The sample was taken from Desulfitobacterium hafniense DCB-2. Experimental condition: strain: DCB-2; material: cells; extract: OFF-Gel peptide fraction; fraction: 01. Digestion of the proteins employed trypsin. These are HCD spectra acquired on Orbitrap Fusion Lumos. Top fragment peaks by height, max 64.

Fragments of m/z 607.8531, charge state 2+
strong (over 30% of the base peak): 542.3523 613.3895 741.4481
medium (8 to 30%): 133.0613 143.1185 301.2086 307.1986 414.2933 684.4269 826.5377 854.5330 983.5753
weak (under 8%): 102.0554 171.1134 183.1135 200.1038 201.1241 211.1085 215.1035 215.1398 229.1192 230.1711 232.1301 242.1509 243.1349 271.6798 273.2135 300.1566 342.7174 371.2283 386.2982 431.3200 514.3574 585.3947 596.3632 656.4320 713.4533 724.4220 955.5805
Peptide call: (tmt)-ALQAAGLEVN, high, 99%
Elemental formula: C50[13C]4H92N13[15N]O17; Error: +3.9 ppm; Matched intensity: 93%; Backbone bonds with an ion: 9 of 9; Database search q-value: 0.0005; From protein: Small ribosomal subunit protein uS11 (rpsK, B8G1Z2); Protein positions: 99-108; Organism: Desulfitobacterium hafniense; Peptide ends: one end was not made by the enzyme; Order not shown by the fragments: none
Annotated peaks: immonium E 102.0554, y1 133.0613, int(GL-CO) 143.1185, int(GL) 171.1134, int(QA) 200.1038, int(EV-CO) 201.1241, int(EV-H2O) 211.1085, y2-NH3 215.1035, int(LE-CO) 215.1398, int(EV) 229.1192, whole tag 230.1711, y2 232.1301, int(LQ) 242.1509, int(LE) 243.1349, a1 273.2135, int(GLE) 300.1566, b1 301.2086, a2 386.2982, b2 414.2933, a3 514.3574, b3 542.3523, a4 585.3947, b4-NH3 596.3632, b4 613.3895, a5 656.4320, b5 684.4269, a6 713.4533, b6-NH3 724.4220, b6 741.4481, a7 826.5377, b7 854.5330, a8 955.5805, b8 983.5753